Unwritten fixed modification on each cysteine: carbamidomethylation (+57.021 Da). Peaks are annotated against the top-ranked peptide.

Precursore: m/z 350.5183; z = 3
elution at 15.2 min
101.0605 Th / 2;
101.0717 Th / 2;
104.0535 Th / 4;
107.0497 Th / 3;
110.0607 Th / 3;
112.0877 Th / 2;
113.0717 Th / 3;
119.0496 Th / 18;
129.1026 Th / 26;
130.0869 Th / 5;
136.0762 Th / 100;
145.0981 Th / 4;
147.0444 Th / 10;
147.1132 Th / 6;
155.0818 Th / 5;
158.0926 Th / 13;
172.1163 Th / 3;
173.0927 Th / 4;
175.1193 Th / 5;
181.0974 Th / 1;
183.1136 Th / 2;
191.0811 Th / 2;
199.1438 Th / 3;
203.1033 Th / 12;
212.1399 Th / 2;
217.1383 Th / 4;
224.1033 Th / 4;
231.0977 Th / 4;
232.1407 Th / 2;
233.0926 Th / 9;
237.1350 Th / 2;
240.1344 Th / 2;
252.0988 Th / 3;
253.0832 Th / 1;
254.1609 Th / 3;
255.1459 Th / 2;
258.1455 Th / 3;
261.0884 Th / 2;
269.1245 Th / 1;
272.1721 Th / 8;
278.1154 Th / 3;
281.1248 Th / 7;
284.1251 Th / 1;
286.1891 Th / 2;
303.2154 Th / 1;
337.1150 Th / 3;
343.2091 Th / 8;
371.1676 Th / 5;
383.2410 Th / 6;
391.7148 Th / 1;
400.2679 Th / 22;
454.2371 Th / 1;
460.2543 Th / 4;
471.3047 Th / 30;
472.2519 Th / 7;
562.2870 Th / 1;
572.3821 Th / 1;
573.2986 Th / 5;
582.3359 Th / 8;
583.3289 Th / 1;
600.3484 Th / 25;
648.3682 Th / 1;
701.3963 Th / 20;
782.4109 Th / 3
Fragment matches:
- y1+, 147.1132
- y2+, 303.2154
- y3+, 400.2679
- y4+, 471.3047
- y5+, 600.3484
- y6+, 701.3963
- b2+, 278.1154
- y1-H2O+, 129.1026
- y1-NH3+, 130.0869
- y2-NH3+, 286.1891
- y3-NH3+, 383.2410
- y5-H2O+, 582.3359
- b2-NH3+, 261.0884
- internal-AT-CO, 145.0981
- internal-AT-H2O, 155.0818
- internal-AT, 173.0927
- internal-TE-CO, 203.1033
- internal-TE, 231.0977
- internal-PR, 254.1609
- immonium R-NH3, 112.0877
- immonium Y, 136.0762
Best match: YNATEAPRK [confident, 99%]
Modified residues: none; Chemical formula: C45H72N14O15; Measured neutral mass: 1048.533 Da

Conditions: The proteins had been digested by trypsin. The measurements were made on Q Exactive.